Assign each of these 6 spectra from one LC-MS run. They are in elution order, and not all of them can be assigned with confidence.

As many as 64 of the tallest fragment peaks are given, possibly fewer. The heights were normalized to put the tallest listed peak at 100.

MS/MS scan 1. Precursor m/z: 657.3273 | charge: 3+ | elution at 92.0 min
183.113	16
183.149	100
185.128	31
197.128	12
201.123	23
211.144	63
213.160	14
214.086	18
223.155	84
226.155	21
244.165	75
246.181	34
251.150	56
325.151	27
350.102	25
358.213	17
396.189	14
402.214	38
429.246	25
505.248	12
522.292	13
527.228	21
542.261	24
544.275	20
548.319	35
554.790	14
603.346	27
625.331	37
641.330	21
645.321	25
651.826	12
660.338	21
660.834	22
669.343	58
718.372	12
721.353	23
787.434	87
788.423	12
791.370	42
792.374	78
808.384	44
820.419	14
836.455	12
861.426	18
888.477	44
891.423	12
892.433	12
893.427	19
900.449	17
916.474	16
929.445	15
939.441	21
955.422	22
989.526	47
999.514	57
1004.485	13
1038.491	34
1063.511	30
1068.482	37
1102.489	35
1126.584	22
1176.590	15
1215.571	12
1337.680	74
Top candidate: LASDM(ox)VPNHTGIDSELVR
Confidence: very likely, 90%
Share of listed intensity explained: 26%
Peak identities: 185.128 b2, 244.165 a3, 350.102 SDM(ox) internal, 554.790 y10-H2O++, 603.346 y5, 660.338 y12-H2O++, 660.834 y12-NH3++, 669.343 y12++, 718.372 y6, 861.426 y16-CH4SO++, 888.477 y8, 893.427 y16++, 989.526 y9, 1126.584 y10, 1337.680 y12
Looks chimeric with: HIM(ox)EPPAFEVK (2+, m/z 657.33): 246.181 y2, 251.150 b2, 522.292 y4, 527.228 b4, 787.434 y7, 792.374 b7, 916.474 y8, 939.441 b8, 1063.511 y9, 1068.482 b9, 1176.590 y10

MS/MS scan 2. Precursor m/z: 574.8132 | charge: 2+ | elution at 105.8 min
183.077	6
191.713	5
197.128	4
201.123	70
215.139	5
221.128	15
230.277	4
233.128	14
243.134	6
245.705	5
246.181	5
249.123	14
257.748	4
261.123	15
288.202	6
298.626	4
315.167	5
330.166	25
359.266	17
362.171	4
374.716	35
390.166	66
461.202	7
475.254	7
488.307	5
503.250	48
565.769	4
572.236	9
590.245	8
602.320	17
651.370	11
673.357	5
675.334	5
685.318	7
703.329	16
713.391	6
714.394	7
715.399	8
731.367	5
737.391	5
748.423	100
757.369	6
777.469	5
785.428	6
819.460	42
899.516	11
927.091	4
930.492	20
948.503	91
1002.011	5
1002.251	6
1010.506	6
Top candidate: SIEAPYELVK
Confidence: near certain, 99%
Share of listed intensity explained: 73%
Peak identities: 201.123 b2, 215.139 IE-CO internal, 233.128 PY-CO internal, 243.134 IE internal, 246.181 y2, 261.123 PY internal, 330.166 b3, 359.266 y3, 374.716 y6++, 390.166 PYE internal, 461.202 EAPY internal, 488.307 y4, 503.250 PYEL internal, 602.320 PYELV internal, 651.370 y5, 748.423 y6, 819.460 y7, 930.492 y8-H2O, 948.503 y8

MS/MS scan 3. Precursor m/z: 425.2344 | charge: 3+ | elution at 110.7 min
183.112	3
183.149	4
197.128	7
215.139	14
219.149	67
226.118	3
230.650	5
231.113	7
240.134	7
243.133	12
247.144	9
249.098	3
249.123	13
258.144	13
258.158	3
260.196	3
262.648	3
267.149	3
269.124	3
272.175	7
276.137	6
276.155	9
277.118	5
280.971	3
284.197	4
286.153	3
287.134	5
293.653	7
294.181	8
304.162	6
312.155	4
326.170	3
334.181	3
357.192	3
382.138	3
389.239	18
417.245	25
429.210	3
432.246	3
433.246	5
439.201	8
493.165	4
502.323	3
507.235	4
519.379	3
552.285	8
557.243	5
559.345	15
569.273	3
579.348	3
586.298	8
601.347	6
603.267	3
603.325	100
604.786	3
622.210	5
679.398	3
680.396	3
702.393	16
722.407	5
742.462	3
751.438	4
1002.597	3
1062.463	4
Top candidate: M(ox)KYLYGILEK
Confidence: near certain, 99%
Share of listed intensity explained: 16%
Peak identities: 258.144 y2-H2O, 276.137 b2, 276.155 y2, 389.239 y3, 439.201 b3, 502.323 y4, 552.285 b4, 559.345 y5, 722.407 y6

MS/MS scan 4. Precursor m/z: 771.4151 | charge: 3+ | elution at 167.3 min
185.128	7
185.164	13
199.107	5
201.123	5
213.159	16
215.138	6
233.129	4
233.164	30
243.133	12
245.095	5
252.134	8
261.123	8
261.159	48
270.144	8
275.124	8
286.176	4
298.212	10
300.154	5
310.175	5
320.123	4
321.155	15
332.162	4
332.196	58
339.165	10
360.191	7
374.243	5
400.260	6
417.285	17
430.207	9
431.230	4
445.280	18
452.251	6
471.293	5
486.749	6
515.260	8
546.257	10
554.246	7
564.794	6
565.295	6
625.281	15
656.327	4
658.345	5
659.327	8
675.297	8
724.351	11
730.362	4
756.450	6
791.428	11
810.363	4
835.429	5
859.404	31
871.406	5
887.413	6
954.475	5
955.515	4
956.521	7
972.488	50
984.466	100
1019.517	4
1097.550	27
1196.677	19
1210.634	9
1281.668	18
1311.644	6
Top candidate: IVLVQEGM(ox)TEPETILFHLAR
Confidence: toss-up, 60%
Peak identities: 185.164 a2, 213.159 b2, 756.450 y6, 1196.677 y10
Looks chimeric with: FLAIIPYVADEYK (2+, m/z 771.42): 261.159 b2, 310.175 y2, 332.196 b3, 445.280 b4, 554.246 y4, 625.281 y5, 724.351 y6, 887.413 y7, 984.466 y8, 1097.550 y9, 1210.634 y10, 1281.668 y11

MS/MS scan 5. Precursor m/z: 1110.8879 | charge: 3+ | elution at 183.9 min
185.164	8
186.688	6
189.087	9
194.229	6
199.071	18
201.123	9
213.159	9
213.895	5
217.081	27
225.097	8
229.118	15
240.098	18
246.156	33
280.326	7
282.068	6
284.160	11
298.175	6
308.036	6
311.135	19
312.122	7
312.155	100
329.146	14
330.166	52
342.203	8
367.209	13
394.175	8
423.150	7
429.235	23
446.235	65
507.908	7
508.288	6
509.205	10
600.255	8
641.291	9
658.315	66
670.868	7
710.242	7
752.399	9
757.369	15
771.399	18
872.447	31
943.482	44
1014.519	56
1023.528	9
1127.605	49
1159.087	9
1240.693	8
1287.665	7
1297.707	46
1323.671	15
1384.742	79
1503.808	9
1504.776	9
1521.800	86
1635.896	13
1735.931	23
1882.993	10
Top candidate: DTLVEQAEQGVDYFTIHSGILAATLPDAEAR
Confidence: near certain, 99%
Share of listed intensity explained: 83%
Peak identities: 185.164 LV-CO internal, 189.087 a2, 199.071 b2-H2O, 201.123 VE-CO internal, 213.159 LV internal, 217.081 b2, 225.097 HS internal, 229.118 VE internal, 246.156 y2, 311.135 EQA-H2O internal, 312.155 b3-H2O, 329.146 EQA internal, 330.166 b3, 342.203 LVE internal, 429.235 b4, 446.235 y4, 641.291 y6-NH3, 658.315 y6, 752.399 y15-H2O++, 757.369 b7, 771.399 y7, 872.447 y8, 943.482 y9, 1014.519 y10, 1023.528 y19++, 1127.605 y11, 1240.693 y12, 1297.707 y13, 1384.742 y14, 1504.776 y15-NH3, 1521.800 y15, 1735.931 y17, 1882.993 y18

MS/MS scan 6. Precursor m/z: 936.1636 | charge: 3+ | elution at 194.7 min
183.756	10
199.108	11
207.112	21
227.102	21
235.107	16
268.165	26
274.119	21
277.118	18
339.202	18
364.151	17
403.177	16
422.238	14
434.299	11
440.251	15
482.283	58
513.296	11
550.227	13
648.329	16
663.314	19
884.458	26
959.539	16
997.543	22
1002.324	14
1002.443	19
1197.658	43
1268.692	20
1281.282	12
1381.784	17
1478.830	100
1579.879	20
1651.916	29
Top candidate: WSFELPEPGIATPLASLLSTVDHAVR
Confidence: very likely, 90%
Share of listed intensity explained: 80%
Peak identities: 199.108 TP internal, 207.112 SF-CO internal, 227.102 PE internal, 235.107 SF internal, 268.165 PGI internal, 274.119 b2, 277.118 FE internal, 339.202 PGIA internal, 364.151 SFE internal, 403.177 b3-H2O, 440.251 PGIAT internal, 482.283 y4, 550.227 b4, 663.314 b5, 884.458 y8, 959.539 y19++, 997.543 y9, 1197.658 y11, 1268.692 y12, 1381.784 y13, 1478.830 y14, 1579.879 y15

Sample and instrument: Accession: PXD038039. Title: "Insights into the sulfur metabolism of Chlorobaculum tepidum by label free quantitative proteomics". Taxon: Chlorobaculum tepidum TLS. Sample conditions: material: whole cell lysate; time: 20 hours post incubation. Proteins were digested with trypsin. Method used for fragmentation: HCD.